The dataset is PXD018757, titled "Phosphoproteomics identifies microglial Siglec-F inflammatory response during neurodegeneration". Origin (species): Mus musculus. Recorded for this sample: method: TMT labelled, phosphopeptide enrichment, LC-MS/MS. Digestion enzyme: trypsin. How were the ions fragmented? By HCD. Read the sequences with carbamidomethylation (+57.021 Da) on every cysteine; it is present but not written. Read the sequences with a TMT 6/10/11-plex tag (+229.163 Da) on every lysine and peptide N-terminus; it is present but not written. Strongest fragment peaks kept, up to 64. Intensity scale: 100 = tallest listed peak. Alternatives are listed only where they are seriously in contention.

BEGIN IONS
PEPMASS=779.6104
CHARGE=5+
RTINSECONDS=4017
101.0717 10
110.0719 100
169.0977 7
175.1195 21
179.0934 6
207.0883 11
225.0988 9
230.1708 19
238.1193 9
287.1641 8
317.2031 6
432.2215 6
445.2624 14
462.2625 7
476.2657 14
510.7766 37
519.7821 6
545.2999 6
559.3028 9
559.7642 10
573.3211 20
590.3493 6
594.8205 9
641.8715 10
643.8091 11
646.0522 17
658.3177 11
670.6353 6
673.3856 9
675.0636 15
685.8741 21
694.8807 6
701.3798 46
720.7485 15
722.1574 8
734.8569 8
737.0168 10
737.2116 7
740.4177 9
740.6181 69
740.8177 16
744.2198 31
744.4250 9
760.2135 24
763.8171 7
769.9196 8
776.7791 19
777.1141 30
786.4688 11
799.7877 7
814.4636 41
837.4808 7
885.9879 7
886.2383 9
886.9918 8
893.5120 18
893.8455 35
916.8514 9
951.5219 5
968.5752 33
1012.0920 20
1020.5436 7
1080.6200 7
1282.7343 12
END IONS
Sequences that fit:
1. SQQQLHS[Phospho]PALS[Phospho]PAHSPAKQPLGKPEQER, 0.90
2. SQQQLHS[Phospho]PALSPAHS[Phospho]PAKQPLGKPEQER, 0.05
Formula: C155[13C]12H274N45[15N]3O54P2
Monoisotopic mass: 3892.9959 Da
Mass error: +5.1 ppm
Share of listed intensity explained: 63%
Bond coverage: 17 of 27
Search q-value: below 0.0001
Protein's organism: Mus musculus
Order not fixed by the main ion series: P8-A9, L10-S11, P16-Q19, P20-K23, P24-E25, Q26-E27
Ions assigned (first sequence):
101.0717,immonium Q
110.0719,immonium H
169.0977,internal-PA
175.1195,y1
207.0883,internal-HS-H2O
225.0988,internal-HS
230.1708,whole tag
317.2031,b1
432.2215,y3
445.2624,b2
476.2657,b6^2
510.7766,b7-H3PO4^2
559.3028,b8-H3PO4^2
559.7642,b7^2
573.3211,b3
594.8205,b9-H3PO4^2
641.8715,y9^2
643.8091,b9^2
646.0522,y13^3
658.3177,y5
673.3856,a4
675.0636,y14^3
701.3798,b4
720.7485,y15^3
734.8569,b11-H3PO4^2
744.4250,y16^3
776.7791,y17^3
777.1141,y17^3 isotope
786.4688,a5
814.4636,b5
951.5219,b6
968.5752,y13^2
1012.0920,y14^2
1020.5436,b7-H3PO4
1080.6200,y15^2
1282.7343,y9